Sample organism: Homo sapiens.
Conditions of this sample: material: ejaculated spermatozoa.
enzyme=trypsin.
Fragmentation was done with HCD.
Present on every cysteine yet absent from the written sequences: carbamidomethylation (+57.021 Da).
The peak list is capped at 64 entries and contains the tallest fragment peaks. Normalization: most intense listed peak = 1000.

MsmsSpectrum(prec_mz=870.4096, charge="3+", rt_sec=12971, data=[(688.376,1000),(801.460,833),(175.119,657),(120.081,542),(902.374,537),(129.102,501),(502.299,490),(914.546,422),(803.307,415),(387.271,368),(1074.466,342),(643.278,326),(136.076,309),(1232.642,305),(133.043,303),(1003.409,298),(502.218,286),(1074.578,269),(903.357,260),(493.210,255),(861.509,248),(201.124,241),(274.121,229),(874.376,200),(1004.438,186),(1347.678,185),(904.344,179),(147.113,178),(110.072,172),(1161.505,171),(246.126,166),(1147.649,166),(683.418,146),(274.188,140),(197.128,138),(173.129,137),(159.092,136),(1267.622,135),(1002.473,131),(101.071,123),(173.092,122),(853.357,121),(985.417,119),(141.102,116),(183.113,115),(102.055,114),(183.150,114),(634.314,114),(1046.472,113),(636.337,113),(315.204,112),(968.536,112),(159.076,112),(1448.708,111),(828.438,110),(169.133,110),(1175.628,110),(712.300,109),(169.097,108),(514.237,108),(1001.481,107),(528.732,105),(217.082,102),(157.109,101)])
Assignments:
- 175.119: y1 +R
- 274.188: y2 +V
- 387.271: y3 +L
- 502.299: y4 +D
- 688.376: y5 +W
- 801.460: y6 +I
- 914.546: y7 +I
- 1074.578: y8 +C
- 1175.628: y9 +T
- 1232.642: y10 +G
- 1347.678: y11 +D
- 1448.708: y12 +T
- 514.237: b4
- 643.278: b5 +E
- 803.307: b6 +C
- 902.374: b7 +V
- 502.218: b8^2 +T
- 1074.466: b9 +A
- 1161.505: b10 +S
- 157.109: y1-H2O
- 985.417: b8-H2O
- 493.210: b8-H2O^2
- 528.732: b9-H2O^2
- 1046.472: a9
- 159.076: internal-AS
- 173.092: internal-TA
- 173.129: internal-VT-CO
- 183.113: internal-VT-H2O
- 201.124: internal-VT
- 217.082: internal-TD
- 246.126: internal-CI-CO
- 274.121: internal-CI
- 102.055: Imm-E
- 133.043: Imm-C(cam)
- 159.092: Imm-W
Peptide: RNNEECVTASTDGTCIIWDLVR [high, 99%]
PTMs: only the fixed ones; Molecular formula: C107H173N33O39S2; Explained intensity: 64%